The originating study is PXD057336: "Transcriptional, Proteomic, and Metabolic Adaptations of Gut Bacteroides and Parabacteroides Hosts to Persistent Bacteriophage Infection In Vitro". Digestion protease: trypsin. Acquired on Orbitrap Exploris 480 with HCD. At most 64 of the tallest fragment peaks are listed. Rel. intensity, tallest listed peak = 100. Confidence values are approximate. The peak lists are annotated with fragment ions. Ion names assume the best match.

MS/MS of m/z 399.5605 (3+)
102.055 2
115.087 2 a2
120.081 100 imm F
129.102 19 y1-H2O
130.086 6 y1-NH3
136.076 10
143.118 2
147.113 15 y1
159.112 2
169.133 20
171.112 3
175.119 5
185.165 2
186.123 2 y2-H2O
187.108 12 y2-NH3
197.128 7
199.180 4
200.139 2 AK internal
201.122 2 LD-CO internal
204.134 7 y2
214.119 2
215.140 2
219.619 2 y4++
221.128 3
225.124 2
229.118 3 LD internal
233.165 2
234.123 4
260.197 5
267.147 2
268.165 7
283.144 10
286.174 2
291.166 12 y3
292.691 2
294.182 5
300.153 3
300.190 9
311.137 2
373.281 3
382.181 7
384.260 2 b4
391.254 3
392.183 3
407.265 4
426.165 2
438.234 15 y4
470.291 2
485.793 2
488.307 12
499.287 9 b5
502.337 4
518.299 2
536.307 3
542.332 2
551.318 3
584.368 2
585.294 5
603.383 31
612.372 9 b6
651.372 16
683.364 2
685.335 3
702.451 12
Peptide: AAKLDLFFSGK, near certain, 99%
Elemental formula: C57H89N13O15 | Calculated monoisotopic mass: 1195.6601 Da | Precursor error: -0.4 ppm | Bonds covered: 7 of 10 | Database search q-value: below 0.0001 | Precursor neutral mass: 1195.660 Da